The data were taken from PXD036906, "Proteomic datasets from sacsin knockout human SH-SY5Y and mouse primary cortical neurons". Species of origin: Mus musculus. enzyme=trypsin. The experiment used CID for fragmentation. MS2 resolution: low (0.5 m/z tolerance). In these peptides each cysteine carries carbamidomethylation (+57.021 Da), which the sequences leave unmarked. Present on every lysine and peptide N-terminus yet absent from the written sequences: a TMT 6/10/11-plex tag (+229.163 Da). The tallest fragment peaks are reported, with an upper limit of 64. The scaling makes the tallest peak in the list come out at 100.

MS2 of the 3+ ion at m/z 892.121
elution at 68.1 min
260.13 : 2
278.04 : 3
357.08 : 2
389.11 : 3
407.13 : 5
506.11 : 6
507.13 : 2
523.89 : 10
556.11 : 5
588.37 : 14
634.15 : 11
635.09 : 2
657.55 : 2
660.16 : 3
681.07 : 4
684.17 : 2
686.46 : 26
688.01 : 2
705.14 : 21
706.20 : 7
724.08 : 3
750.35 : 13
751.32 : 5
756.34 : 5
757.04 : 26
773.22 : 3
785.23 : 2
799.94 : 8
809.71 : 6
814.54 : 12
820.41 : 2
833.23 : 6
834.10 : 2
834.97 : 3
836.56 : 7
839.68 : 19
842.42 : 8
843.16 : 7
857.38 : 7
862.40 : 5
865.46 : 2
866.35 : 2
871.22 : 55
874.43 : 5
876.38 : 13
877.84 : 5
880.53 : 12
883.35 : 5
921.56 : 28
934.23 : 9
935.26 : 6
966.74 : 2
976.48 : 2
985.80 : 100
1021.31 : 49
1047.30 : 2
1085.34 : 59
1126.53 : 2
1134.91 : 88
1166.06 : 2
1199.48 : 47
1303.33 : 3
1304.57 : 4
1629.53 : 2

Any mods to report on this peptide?
Nope.

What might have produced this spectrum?
NPSTNFREPVQQLTQAQVEQM, probability 0.99

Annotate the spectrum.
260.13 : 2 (?)
278.04 : 3 (y2)
357.08 : 2 (?)
389.11 : 3 (y3-H2O)
407.13 : 5 (y3)
506.11 : 6 (y4)
507.13 : 2 (y4 isotope)
523.89 : 10 (b7++)
556.11 : 5 (?)
588.37 : 14 (b8++)
634.15 : 11 (y5)
635.09 : 2 (y5 isotope)
657.55 : 2 (?)
660.16 : 3 (?)
681.07 : 4 (?)
684.17 : 2 (?)
686.46 : 26 (b10++)
688.01 : 2 (?)
705.14 : 21 (y6)
706.20 : 7 (y6 isotope)
724.08 : 3 (?)
750.35 : 13 (b11++)
751.32 : 5 (?)
756.34 : 5 (?)
757.04 : 26 (?)
773.22 : 3 (?)
785.23 : 2 (?)
799.94 : 8 (?)
809.71 : 6 (?)
814.54 : 12 (b12++)
820.41 : 2 (?)
833.23 : 6 (y7)
834.10 : 2 (y7 isotope)
834.97 : 3 (?)
836.56 : 7 (?)
839.68 : 19 (?)
842.42 : 8 (?)
843.16 : 7 (?)
857.38 : 7 (?)
862.40 : 5 (?)
865.46 : 2 (?)
866.35 : 2 (?)
871.22 : 55 (b13++)
874.43 : 5 (?)
876.38 : 13 (?)
877.84 : 5 (?)
880.53 : 12 (?)
883.35 : 5 (?)
921.56 : 28 (b14++)
934.23 : 9 (y8)
935.26 : 6 (y8 isotope)
966.74 : 2 (?)
976.48 : 2 (b15-H2O++)
985.80 : 100 (b15++)
1021.31 : 49 (b16++)
1047.30 : 2 (y9)
1085.34 : 59 (b17++)
1126.53 : 2 (?)
1134.91 : 88 (b18++)
1166.06 : 2 (y20++)
1199.48 : 47 (b19++)
1303.33 : 3 (y11)
1304.57 : 4 (?)
1629.53 : 2 (?)

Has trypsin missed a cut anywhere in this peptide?
Count: 1. Location: after R7.

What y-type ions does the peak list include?
y2, y3, y4, y5, y6, y7, y8, y9, y11 and y20.

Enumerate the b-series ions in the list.
b7, b8, b10, b11, b12, b13, b14, b15, b16, b17, b18 and b19.